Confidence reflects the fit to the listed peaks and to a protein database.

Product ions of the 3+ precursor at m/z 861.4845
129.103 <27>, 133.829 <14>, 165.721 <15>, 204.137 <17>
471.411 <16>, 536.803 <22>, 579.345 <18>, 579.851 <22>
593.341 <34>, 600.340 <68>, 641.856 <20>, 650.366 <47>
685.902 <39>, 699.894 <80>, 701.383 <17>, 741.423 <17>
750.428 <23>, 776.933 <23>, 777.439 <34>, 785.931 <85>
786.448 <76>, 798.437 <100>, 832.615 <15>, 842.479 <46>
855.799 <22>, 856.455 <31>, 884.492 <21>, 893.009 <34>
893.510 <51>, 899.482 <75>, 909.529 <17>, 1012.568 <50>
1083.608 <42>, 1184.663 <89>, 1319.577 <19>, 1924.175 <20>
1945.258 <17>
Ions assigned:
- y2 +GK, 204.137
- y6, 600.340
- y7 +T, 701.383
- y8 +P, 798.437
- y9 +T, 899.482
- y10 +I, 1012.568
- y11 +A, 1083.608
- y12 +T, 1184.663
- b8, 909.529
- b9²⁺ +Y, 536.803
- b10²⁺ +I, 593.341
- b11²⁺ +N, 650.366
- b12²⁺ +V, 699.894
- b13²⁺ +T, 750.428
- b14²⁺ +A, 785.931
- b15²⁺ +I, 842.479
- b16²⁺ +T, 893.009
- y1-H2O, 129.103
- b11-NH3²⁺, 641.856
- b13-H2O²⁺, 741.423
- b14-H2O²⁺, 776.933
- b14-NH3²⁺, 777.439
- b16-NH3²⁺, 884.492
- precursor-NH3³⁺, 855.799
- b16²⁺ 13C, 893.510
Top hit: LKDRPNGKYINVTAITPTPLGEGK
Conf.: firm, 99%
Competing matches: none in contention
PTMs: none | Mass error: +3.4 ppm | Intensity explained: 78% | Backbone bonds with an ion: 12 of 23 | Protein match: Formate--tetrahydrofolate ligase (fhs, A0A1M6DXT7) | Observed mass: 2581.432 Da | Order not fixed by the main ion series: L1-K8, P19-E22, G23-K24

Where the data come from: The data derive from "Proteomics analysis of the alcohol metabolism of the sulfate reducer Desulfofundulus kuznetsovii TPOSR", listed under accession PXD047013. The sample derives from Desulfofundulus sp. TPOSR. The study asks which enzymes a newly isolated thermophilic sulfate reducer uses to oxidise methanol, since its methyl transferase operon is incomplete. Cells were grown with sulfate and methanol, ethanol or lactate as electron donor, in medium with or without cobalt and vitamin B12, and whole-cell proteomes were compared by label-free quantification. The protease here was trypsin. Instrument and fragmentation method: Orbitrap Exploris 480, HCD.